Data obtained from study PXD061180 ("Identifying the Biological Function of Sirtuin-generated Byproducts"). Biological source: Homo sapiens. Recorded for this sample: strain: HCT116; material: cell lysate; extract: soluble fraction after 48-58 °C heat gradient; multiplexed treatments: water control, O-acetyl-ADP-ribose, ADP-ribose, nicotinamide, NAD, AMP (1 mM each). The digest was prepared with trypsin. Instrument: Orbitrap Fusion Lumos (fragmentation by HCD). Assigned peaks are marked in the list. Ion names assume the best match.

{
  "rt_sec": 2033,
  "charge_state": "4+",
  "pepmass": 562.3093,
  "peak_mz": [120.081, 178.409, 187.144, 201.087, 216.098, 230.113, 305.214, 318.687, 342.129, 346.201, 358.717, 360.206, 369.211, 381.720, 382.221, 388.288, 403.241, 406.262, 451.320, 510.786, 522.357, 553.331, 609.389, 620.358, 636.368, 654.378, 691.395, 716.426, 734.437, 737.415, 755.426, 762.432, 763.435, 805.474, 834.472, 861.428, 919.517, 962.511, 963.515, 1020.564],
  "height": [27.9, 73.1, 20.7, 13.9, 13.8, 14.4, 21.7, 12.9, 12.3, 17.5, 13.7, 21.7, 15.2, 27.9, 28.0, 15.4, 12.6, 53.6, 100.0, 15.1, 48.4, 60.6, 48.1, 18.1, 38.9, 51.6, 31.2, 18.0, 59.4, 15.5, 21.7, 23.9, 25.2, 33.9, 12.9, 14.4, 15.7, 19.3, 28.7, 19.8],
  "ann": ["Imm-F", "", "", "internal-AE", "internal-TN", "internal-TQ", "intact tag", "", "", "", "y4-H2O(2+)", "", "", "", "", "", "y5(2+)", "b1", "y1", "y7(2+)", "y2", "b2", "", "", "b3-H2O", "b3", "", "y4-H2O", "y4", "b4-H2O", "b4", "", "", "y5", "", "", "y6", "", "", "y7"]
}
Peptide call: [+304.2071]-TFTTQETITNAET[-18.0106]AK[+304.2071]
Confidence: 55%
Other contenders: [+304.2071]-TFTTQETITNAE[-18.0106]TAK[+304.2071], probability 35%
The site of the modification is ambiguous.
Organism: Homo sapiens